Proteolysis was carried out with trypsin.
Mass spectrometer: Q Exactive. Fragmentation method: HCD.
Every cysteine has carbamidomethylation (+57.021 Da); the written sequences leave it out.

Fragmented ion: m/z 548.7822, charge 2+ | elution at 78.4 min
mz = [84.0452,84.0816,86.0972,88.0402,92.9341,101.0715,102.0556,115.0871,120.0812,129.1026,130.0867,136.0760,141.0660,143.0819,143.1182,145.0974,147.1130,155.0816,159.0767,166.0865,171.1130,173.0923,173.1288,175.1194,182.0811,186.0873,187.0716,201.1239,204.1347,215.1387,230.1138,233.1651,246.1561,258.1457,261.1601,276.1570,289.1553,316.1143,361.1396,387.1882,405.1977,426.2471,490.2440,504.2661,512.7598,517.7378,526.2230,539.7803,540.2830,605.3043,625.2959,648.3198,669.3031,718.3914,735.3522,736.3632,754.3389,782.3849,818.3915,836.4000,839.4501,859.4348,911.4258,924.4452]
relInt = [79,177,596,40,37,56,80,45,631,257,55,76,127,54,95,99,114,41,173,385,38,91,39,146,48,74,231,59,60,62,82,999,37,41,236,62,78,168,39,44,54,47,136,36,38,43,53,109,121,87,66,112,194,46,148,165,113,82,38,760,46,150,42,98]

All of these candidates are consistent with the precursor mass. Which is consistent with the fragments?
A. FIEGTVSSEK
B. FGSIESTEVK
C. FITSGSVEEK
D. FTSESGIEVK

The answer is C, FITSGSVEEK. b and y ion matches: 4 for A, 1 for B, 8 for C and 1 for D.

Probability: 0.99
Ion assignments: a2 at 233.1651, y8 at 836.4000, immonium F at 120.0812, immonium L/I at 86.0972, y1-H2O at 129.1026, b2 at 261.1601, immonium K-NH3 at 84.0816, y7 at 735.3522, parent-H2O²⁺ M+1 at 540.2830, y1 at 147.1130, y6 at 648.3198, parent-H2O²⁺ at 539.7803, immonium E at 102.0556, immonium E-H2O at 84.0452, y2 at 276.1570, internal IT at 215.1387, y1-NH3 at 130.0867, y3 at 405.1977, y3-H2O at 387.1882, y2-H2O at 258.1457, y8-H2O at 818.3915, y4 at 504.2661